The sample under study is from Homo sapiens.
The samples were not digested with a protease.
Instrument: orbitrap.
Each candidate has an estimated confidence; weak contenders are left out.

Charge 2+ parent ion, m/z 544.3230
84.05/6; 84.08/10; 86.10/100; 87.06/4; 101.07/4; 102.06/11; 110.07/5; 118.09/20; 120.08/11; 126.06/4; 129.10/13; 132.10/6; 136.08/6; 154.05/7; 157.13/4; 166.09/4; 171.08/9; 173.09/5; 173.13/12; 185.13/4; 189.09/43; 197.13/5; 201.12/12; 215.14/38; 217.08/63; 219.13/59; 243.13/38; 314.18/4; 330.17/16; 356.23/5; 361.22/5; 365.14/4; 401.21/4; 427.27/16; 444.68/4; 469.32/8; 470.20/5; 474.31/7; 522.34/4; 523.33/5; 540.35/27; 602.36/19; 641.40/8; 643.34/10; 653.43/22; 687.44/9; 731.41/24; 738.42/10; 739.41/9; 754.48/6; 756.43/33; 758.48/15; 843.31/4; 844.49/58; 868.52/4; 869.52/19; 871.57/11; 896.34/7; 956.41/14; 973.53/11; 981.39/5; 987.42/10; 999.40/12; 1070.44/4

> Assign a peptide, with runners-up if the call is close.
SELANKLITV (99%)

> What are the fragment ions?
| m/z | ion |
|---|---|
| 86.10 | imm L/I |
| 217.08 | b2 |
| 219.13 | y2 |
| 189.09 | a2 |
| 215.14 | int(IT) |
| 243.13 | int(EL) |
| 756.43 | b7 |
| 118.09 | y1 |
| 869.52 | b8 |
| 330.17 | b3 |
| 427.27 | int(LANK) |
| 758.48 | y7 |
| 201.12 | y2-H2O |
| 871.57 | y8 |
| 102.06 | imm E |
| 84.08 | imm K-NH3 |
| 643.34 | b6 |
| 738.42 | b7-H2O |
| 687.44 | y6 |
| 739.41 | b7-NH3 |
| 469.32 | int(NKLI) |
| 84.05 | imm E-H2O |
| 197.13 | int(IT-H2O) |
| 157.13 | int(LA-CO) |
| 87.06 | imm N |
| 401.21 | b4 |
| 185.13 | int(LA) |
| 314.18 | int(ANK) |

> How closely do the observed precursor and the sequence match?
Calculated m/z: 544.3215; error: +2.7 ppm.

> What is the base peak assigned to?
The m/z 86.10 peak is imm L/I, meaning the immonium ion of leucine or isoleucine.

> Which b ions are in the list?
b2, b3, b4, b6, b7 and b8.

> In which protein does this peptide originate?
CCAAT/enhancer-binding protein zeta (CEBPZ, Q03701), residues 455 to 464.